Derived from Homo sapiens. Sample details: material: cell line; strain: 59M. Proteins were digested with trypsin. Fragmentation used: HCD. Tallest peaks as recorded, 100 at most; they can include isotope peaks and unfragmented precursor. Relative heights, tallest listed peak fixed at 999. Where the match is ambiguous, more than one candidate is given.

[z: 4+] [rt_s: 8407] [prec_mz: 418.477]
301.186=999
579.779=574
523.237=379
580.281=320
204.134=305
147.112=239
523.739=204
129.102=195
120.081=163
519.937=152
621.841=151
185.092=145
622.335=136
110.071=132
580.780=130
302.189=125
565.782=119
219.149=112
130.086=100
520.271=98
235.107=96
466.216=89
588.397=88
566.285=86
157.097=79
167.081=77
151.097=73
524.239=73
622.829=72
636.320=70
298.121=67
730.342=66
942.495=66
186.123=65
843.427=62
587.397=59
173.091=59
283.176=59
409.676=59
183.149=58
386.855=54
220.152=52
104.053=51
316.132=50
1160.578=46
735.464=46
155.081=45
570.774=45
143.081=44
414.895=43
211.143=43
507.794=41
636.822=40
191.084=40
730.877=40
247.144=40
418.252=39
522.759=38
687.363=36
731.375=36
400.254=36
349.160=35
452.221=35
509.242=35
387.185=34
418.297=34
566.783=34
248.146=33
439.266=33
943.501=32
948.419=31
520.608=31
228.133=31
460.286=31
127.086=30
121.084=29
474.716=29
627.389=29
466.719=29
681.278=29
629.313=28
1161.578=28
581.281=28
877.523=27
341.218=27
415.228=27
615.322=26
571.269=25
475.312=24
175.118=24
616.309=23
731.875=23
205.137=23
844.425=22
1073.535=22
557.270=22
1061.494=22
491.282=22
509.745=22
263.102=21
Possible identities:
1. IPSMPMHHINLVPGK (99%)
Molecular formula: C75H123N21O18S2; Theoretical neutral mass: 1669.8796 Da; Protein match: Amphoterin-induced protein 2 (AMIGO2, Q86SJ2); Location: 204-218; Taxon: Homo sapiens
Ions assigned:
mz,ion
104.053,imm. M
110.071,imm. H
127.086,int PG-CO
129.102,y(1)-H2O
130.086,y(1)-NH3
147.112,y(1)
151.097,y(3)(2+)
155.081,int PG
157.097,int PS-CO
167.081,int PS-H2O
183.149,a(2)
185.092,int PS
186.123,y(2)-H2O
204.134,y(2)
205.137,y(2) iso1
211.143,b(2)
228.133,int IN
283.176,y(3)-H2O
298.121,int PSM-H2O
301.186,y(3)
302.189,y(3) iso1
316.132,int PSM
341.218,int INL
386.855,b(10)(3+)
400.254,y(4)
414.895,y(11)(3+)
415.228,y(11)(3+) iso1
439.266,y(8)(2+)
466.216,b(8)(2+)
466.719,b(8)(2+) iso1
507.794,y(9)(2+)
519.937,y(14)(3+)
520.271,y(14)(3+) iso1
520.608,y(14)(3+) iso2
522.759,b(9)(2+)
570.774,b(10)-H2O(2+)
579.779,b(10)(2+)
580.281,b(10)(2+) iso1
580.780,b(10)(2+) iso2
581.281,b(10)(2+) iso3
621.841,y(11)(2+)
636.320,b(11)(2+)
636.822,b(11)(2+) iso1
681.278,int PSMPMH
687.363,y(12)(2+)
730.342,int PMHHIN
730.877,y(13)(2+)
731.375,y(13)(2+) iso1
731.875,y(13)(2+) iso2
877.523,y(8)